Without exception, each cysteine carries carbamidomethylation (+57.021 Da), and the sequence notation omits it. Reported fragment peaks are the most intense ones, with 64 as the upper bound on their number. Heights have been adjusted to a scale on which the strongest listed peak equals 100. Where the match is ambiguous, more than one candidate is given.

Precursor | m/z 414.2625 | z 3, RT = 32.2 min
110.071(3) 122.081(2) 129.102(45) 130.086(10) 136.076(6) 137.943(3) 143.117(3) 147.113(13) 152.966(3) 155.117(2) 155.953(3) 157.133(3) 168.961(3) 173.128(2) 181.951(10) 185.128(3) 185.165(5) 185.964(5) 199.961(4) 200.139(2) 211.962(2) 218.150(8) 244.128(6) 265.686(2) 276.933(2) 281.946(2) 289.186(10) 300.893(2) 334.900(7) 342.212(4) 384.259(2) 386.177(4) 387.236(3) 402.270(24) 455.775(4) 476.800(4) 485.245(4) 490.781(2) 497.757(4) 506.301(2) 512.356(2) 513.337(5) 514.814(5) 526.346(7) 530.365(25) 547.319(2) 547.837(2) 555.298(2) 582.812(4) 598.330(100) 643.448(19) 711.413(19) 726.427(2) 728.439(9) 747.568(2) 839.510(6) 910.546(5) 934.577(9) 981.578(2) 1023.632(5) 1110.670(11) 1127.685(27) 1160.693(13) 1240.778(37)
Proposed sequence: IVRNDIKLAAK
Chance of being right: 0.99
PTMs: none
Formula: C55H101N17O15
Cleavages seen: 8 of 10
From protein: Serrate RNA effector molecule homolog (SRRT, Q9BXP5)
Position in protein: 516-526
Organism: Homo sapiens
Observed mass: 1239.766 Da
Residues the ladder does not order: R3-D5
Peak labels:
129.102 y1-H2O
130.086 y1-NH3
147.113 y1
157.133 internal-LA-CO
185.128 internal-LA
185.165 a2
200.139 y2-H2O
218.150 y2
265.686 y5^2
289.186 y3
384.259 y4-H2O
386.177 internal-RND
402.270 y4
476.800 b8^2
485.245 internal-VRND
506.301 y9-NH3^2
513.337 y5-NH3
514.814 y9^2
530.365 y5
547.837 b10^2
598.330 b5
643.448 y6
711.413 b6
839.510 b7
934.577 b8-H2O
1023.632 b9
1110.670 y10-NH3
1127.685 y10
1240.778 p

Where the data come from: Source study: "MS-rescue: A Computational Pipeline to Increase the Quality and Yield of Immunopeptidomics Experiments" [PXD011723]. The sample analysed here came from Homo sapiens. Note that the peptides were measured with no protease digestion. Note that the instrument was Orbitrap Fusion Lumos.